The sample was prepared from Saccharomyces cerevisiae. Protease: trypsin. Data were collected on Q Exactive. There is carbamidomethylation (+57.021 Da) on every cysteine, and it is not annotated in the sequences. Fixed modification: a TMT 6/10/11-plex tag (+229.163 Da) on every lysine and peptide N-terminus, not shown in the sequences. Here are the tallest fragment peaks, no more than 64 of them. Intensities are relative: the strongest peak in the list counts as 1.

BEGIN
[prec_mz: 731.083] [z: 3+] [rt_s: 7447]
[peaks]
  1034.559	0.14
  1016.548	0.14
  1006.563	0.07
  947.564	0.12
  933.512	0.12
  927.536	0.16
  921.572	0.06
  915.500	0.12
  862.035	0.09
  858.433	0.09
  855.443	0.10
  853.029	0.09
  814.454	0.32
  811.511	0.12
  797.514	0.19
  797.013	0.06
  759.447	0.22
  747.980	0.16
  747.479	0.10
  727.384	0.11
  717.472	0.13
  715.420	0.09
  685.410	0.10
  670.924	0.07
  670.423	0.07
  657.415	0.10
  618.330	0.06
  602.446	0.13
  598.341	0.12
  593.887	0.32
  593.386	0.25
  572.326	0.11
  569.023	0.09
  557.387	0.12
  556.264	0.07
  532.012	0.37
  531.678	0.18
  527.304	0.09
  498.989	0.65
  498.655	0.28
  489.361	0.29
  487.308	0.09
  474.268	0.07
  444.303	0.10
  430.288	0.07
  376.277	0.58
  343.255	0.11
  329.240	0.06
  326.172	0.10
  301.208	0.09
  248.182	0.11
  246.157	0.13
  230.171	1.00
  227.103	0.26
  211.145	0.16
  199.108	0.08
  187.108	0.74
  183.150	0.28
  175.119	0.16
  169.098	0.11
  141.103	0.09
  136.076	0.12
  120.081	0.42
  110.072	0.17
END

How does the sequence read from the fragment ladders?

Precursor: m/z 731.083; charge: 3+; neutral mass: 2190.227 Da.

y ladder, starting at 19.018 for water plus a proton, read from the C-terminus:
y1 376.277: +357.259 = K(+229.16)
y2 489.361: +113.084 = L/I
y3 602.446: +113.085 = L/I
y4 717.472: +115.026 = D
y6 947.564: +230.092 = a gap that may be E + T, or M + V (this step gives no order)
Gap between the last y ion and the whole peptide (MH+): 1243.67 = a gap that this step does not resolve

b ladder, read from the N-terminal end, beginning with a proton (1.007):
b1 343.255: +342.248 = L/I with the terminal +229.16
b2 444.303: +101.048 = T
b3 557.387: +113.084 = L/I
b5 759.447: +202.060 = a gap that may be A + M, or D + S (this step gives no order)
b7 933.512: +174.065 = a gap consistent with S + S
b8 1034.559: +101.047 = T

From b 1034.559, y 947.564 and the neutral mass: 210.12 = a gap that may be L/I + P (this step gives no order)

Together the steps give LTL<202.060><174.065>T<210.12><230.092>DLLK, with each open stretch written as its mass. Mass does not tell L from I, so L stands for either.

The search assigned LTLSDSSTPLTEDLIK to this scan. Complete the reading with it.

- SD: calculated 202.059, observed 202.060
- SS: calculated 174.064, observed 174.065
- PL: calculated 210.137, observed 210.12
- TE: calculated 230.090, observed 230.092
Peptide mass: 2190.240 Da (calculated).

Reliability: confident
Fragment annotation: 230.171 -> whole tag, 343.255 -> b1, 376.277 -> y1, 444.303 -> b2, 489.361 -> y2, 556.264 -> int. PLTED, 557.387 -> b3, 602.446 -> y3, 717.472 -> y4, 759.447 -> b5, 915.500 -> b7-H2O, 933.512 -> b7, 947.564 -> y6, 1006.563 -> a8, 1016.548 -> b8-H2O, 1034.559 -> b8